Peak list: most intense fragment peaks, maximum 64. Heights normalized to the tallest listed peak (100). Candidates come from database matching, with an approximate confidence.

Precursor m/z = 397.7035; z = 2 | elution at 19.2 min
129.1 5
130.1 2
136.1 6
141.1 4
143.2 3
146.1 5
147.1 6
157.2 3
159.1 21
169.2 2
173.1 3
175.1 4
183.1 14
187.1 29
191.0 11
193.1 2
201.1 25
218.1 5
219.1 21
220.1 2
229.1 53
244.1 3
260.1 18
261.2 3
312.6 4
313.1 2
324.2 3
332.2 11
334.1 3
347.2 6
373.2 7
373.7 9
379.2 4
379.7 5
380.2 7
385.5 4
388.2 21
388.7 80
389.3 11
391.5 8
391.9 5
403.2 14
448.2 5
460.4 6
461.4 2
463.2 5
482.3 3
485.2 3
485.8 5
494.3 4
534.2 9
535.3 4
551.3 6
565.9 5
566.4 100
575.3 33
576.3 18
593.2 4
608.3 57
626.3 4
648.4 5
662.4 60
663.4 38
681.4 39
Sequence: IDYAGQK 0.98
PTMs: none
Explained intensity: 40%
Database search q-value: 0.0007
Protein's organism: Prymnesium parvum
Residues the ladder does not order: G5-Q6
Explained peaks:
- 566.4: y5
- 388.7: precursor-18^2
- 229.1: b2
- 681.4: y6
- 201.1: a2
- 403.2: y4
- 332.2: y3
- 136.1: imm. Y
- 147.1: y1
- 463.2: b4
- 129.1: y1-18
- 648.4: b6

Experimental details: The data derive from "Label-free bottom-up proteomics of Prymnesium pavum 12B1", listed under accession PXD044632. The biological material was derived from Prymnesium parvum. Sample details: strain: 12B1; material: lyophilized cell pellet; extract: tryptic peptides (urea/SDS lysate). Digestion of the proteins employed trypsin. Recorded with CID fragmentation (instrument: Orbitrap Fusion). Fragment masses are of low resolution, good to about 0.5 m/z.